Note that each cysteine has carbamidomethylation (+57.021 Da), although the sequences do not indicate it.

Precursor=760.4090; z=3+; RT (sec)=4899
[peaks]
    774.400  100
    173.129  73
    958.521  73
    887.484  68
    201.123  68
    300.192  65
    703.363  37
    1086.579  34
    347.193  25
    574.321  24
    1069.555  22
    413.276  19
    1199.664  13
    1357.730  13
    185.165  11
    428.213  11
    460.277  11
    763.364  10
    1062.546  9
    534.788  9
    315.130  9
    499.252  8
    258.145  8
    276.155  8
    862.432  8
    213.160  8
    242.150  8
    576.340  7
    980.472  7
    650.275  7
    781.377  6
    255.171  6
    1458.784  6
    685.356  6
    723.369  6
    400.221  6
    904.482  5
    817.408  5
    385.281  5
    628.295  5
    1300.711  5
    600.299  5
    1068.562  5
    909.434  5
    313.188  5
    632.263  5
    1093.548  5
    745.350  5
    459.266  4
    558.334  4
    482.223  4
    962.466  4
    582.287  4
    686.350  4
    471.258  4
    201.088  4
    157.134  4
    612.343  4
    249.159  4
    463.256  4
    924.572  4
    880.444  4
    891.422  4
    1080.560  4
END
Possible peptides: {"TVVIYGSTTGTLQAIAENIAEK": 0.99}
Share of listed intensity explained: 84%; From protein: Flavodoxin (PBR_2474, D8DZB4)
Peak labels: 774.40 -> y7, 173.13 -> a2, 958.52 -> y9, 887.48 -> y8, 201.12 -> b2, 300.19 -> b3, 703.36 -> y6, 1086.58 -> y10, 347.19 -> y3, 574.32 -> y5, 1069.56 -> y10-NH3, 413.28 -> b4, 1199.66 -> y11, 1357.73 -> y13, 185.17 -> internal VI-CO, 428.21 -> internal IAEN, 460.28 -> y4, 1062.55 -> b11-H2O, 534.79 -> y10-H2O++, 315.13 -> internal AEN, 258.15 -> y2-H2O, 276.16 -> y2, 213.16 -> internal VI, 242.15 -> internal LQ, 576.34 -> b5, 1458.78 -> y14, 685.36 -> y6-H2O, 400.22 -> internal GTLQ, 904.48 -> b9-H2O, 385.28 -> a4, 1300.71 -> y12, 1068.56 -> y10-H2O, 313.19 -> internal LQA, 558.33 -> b5-H2O, 201.09 -> internal AE, 1080.56 -> b11

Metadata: The specimen is from Segatella baroniae B14. Experimental condition: strain: B14; material: cells; medium: M2-B. Digest: trypsin. Acquisition: HCD on Q Exactive HF.